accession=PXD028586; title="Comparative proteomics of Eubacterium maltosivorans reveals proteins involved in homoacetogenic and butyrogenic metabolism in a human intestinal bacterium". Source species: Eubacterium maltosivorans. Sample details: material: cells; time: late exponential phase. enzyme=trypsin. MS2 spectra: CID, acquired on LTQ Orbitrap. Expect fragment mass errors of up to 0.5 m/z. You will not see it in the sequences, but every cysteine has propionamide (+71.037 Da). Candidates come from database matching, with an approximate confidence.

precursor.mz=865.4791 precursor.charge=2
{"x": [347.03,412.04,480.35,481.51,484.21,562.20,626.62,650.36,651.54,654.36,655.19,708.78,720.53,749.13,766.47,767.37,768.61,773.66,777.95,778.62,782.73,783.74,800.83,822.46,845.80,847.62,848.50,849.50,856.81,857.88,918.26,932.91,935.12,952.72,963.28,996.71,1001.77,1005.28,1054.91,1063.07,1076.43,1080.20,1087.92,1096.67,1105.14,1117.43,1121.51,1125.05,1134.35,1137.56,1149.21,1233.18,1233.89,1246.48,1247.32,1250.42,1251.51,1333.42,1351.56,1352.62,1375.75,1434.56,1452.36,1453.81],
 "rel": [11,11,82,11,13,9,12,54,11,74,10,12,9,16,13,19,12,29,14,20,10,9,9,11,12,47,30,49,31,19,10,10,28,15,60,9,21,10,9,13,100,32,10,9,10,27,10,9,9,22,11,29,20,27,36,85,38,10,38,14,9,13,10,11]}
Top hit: ALGLEGLLNAQGITTMK
Probability correct: 99%
Modified residues: none
Formula: C75H132N20O24S
Theoretical neutral mass: 1728.9444 Da
Mass error: -0.4 ppm
Explained intensity: 55%
Bonds covered: 10 of 16
Protein: Type 1 encapsulin shell protein (CPZ25_005460, A0A4P9C5Y2)
Protein positions: 126-142
Residues whose order the peaks leave open: A1-L2, G3-L4, G6-L7, A10-Q11, T15-K17
Assigned peaks: 480.35 -> y4, 481.51 -> y4 M+1, 484.21 -> b5, 650.36 -> y6, 651.54 -> y6 M+1, 654.36 -> b7, 655.19 -> b7 M+1, 767.37 -> b8, 773.66 -> y15(2+), 849.50 -> y8, 856.81 -> parent-H2O(2+), 963.28 -> y9, 1076.43 -> y10, 1137.56 -> b12, 1246.48 -> y12, 1250.42 -> b13, 1251.51 -> b13 M+1, 1351.56 -> b14, 1352.62 -> b14 M+1, 1375.75 -> y13, 1434.56 -> b15-H2O